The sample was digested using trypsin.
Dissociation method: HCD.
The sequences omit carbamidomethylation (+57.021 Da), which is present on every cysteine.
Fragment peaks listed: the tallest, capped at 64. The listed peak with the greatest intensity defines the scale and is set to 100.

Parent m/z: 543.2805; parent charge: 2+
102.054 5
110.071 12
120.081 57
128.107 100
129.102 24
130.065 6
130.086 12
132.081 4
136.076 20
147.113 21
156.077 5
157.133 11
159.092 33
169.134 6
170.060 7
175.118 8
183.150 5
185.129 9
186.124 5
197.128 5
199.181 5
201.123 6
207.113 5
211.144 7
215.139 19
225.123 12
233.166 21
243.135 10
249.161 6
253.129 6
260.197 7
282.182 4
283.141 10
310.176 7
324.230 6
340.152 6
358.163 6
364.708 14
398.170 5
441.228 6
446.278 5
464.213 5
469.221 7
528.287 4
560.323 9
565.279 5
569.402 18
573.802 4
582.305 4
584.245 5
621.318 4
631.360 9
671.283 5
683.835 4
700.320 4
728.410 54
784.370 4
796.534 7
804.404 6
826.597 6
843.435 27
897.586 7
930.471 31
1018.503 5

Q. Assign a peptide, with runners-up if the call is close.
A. (ac)-LSDPANWLK [highly likely, 90%]

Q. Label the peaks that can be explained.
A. 128.107 a1 | 129.102 y1-H2O | 130.086 y1-NH3 | 147.113 y1 | 159.092 W immonium | 215.139 a2 | 225.123 b2-H2O | 243.135 b2 | 260.197 y2 | 283.141 int(PAN) | 340.152 b3-H2O | 358.163 b3 | 364.708 y6^2+ | 398.170 int(DPAN) | 446.278 y3 | 469.221 int(PANW) | 560.323 y4 | 582.305 int(PANWL) | 631.360 y5 | 728.410 y6 | 843.435 y7 | 930.471 y8

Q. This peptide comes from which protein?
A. Cadherin-2 (CDH2, P19022), residues 537 to 545.